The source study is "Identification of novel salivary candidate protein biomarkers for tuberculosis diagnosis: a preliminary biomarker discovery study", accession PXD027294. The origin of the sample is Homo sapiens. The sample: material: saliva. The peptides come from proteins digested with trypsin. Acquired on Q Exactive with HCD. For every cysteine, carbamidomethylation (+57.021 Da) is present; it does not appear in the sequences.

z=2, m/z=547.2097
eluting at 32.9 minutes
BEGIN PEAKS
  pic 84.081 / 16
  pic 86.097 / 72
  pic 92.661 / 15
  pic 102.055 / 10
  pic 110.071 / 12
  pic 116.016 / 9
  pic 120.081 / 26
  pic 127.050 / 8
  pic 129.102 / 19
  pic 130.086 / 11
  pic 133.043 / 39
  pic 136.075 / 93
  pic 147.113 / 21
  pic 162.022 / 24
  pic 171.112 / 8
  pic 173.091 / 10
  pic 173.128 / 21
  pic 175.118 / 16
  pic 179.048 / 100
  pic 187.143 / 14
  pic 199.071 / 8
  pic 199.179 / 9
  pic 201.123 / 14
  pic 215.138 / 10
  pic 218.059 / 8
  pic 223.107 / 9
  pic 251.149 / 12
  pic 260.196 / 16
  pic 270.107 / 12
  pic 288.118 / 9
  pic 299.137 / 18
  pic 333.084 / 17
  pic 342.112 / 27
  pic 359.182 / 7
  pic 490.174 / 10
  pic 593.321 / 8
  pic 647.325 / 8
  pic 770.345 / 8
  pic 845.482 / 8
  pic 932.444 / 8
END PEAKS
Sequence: SDDTAVYYC
Confidence in the match: 70%
Precursor neutral mass: 1092.405 Da
Fragment assignments: [(179.048, "y1"), (136.075, "Imm-Y"), (133.043, "Imm-C(cam)"), (342.112, "y2"), (270.107, "int(DTA-H2O)"), (490.174, "b5"), (288.118, "int(DTA)")]